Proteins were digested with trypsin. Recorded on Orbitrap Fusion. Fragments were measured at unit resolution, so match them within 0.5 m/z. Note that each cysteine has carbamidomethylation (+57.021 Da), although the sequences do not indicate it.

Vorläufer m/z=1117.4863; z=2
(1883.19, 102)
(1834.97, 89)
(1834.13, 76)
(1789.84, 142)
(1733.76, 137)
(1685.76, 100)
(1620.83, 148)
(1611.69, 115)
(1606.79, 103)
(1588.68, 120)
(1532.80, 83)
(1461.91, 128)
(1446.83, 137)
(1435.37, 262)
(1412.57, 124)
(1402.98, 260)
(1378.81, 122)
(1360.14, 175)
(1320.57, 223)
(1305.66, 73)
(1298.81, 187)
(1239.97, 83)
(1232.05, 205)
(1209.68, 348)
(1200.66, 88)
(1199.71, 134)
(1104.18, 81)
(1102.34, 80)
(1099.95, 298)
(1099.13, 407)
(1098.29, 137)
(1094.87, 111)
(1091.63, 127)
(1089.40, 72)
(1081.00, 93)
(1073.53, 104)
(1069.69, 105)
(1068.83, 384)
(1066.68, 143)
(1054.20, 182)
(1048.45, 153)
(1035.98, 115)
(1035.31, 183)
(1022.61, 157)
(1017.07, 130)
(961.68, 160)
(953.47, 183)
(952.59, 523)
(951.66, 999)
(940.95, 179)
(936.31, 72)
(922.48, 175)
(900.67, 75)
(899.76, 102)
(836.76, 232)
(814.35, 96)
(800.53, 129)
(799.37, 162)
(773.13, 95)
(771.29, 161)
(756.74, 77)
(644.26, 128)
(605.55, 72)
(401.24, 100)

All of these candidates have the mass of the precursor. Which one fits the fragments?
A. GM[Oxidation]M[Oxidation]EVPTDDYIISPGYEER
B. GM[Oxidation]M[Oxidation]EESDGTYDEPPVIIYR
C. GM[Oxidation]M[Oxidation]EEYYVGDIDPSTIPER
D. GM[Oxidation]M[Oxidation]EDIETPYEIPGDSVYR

C: GM[Oxidation]M[Oxidation]EEYYVGDIDPSTIPER.

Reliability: 0.99
Matched peaks: b12 at 1435.37, b11 at 1320.57, y12 at 1298.81, b8 at 1035.31, y7 at 799.37, y11 at 1199.71, y13 at 1461.91, y14-H2O at 1606.79, y3 at 401.24, b6 at 773.13, y11 isotope at 1200.66, b7 at 936.31, y18++ at 1089.40